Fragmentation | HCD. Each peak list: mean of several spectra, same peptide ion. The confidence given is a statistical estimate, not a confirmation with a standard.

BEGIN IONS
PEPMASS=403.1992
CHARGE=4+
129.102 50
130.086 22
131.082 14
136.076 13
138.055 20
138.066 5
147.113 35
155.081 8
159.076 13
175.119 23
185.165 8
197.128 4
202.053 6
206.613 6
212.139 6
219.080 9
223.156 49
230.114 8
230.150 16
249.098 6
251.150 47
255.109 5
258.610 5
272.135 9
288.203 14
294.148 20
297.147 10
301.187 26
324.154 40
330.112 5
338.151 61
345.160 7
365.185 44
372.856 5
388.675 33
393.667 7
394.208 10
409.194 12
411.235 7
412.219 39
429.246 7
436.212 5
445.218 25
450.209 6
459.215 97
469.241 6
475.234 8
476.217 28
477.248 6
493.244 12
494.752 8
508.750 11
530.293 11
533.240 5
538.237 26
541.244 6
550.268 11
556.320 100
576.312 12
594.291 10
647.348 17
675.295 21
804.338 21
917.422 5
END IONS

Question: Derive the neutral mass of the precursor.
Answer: 1608.768 Da, found by subtracting 1.00728 from the m/z and multiplying the difference by 4.

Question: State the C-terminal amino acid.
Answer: Lysine, K.

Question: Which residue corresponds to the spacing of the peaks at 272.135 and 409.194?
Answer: The residue mass of histidine (H) is 137.059, which matches the gap of 137.059.

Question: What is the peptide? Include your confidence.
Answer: DRHEHELVTQAM[+15.9949]K
Posterior probability: 0.99
Could also be: none

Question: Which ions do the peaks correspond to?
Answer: 147.113 y1 | 294.148 y2 | 365.185 y3 | 493.244 y4 | 594.291 y5 | 272.135 b2 | 409.194 b3 | 538.237 b4 | 675.295 b5 | 338.151 b5(2+) | 804.338 b6 | 917.422 b7 | 459.215 b7(2+) | 508.750 b8(2+) | 129.102 y1-18 | 130.086 y1-17 | 230.150 y2-64 | 301.187 y3-64 | 429.246 y4-64 | 475.234 y4-18 | 476.217 y4-17 | 530.293 y5-64 | 255.109 b2-17 | 393.667 b6-18(2+) | 450.209 b7-18(2+) | 550.268 b9-18(2+)

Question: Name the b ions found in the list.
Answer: b2, b3, b4, b5, b6, b7 and b8.

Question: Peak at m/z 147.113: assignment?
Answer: The signal at m/z 147.113 is annotated y1: the last residue (K), charge 1+.

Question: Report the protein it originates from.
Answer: Isochorismate synthase EntC (entC, P0AEJ2), residues 238 to 250.

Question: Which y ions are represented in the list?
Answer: y1, y2, y3, y4 and y5.